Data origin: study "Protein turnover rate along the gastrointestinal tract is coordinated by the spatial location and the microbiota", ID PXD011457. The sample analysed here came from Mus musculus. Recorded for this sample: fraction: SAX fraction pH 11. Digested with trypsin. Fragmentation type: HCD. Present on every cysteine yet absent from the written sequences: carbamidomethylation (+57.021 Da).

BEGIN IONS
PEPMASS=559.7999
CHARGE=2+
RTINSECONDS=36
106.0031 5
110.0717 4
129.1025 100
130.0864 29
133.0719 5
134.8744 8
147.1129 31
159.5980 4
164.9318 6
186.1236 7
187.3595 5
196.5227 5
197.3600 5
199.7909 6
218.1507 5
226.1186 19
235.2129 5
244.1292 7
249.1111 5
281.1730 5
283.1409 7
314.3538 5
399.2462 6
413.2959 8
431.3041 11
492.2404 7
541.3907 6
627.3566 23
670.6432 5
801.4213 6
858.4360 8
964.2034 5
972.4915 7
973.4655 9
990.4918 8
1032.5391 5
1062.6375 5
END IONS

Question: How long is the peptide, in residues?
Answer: 10 residues long.

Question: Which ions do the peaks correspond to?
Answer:
m/z 147.1129: y1+ +K
m/z 492.2404: y5+
m/z 990.4918: y9+
m/z 399.2462: b3+ +KRN
m/z 627.3566: b5+ +LD
m/z 801.4213: b7+ +SS
m/z 858.4360: b8+ +G
m/z 972.4915: b9+ +N
m/z 129.1025: y1-H2O+
m/z 130.0864: y1-NH3+
m/z 244.1292: y2-NH3+
m/z 973.4655: y9-NH3+

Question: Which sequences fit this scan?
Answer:
#1 KRNLDSSGNK | 0.95

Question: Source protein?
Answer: Scaffold attachment factor B1 (Safb, D3YXK2), residues 45 to 54.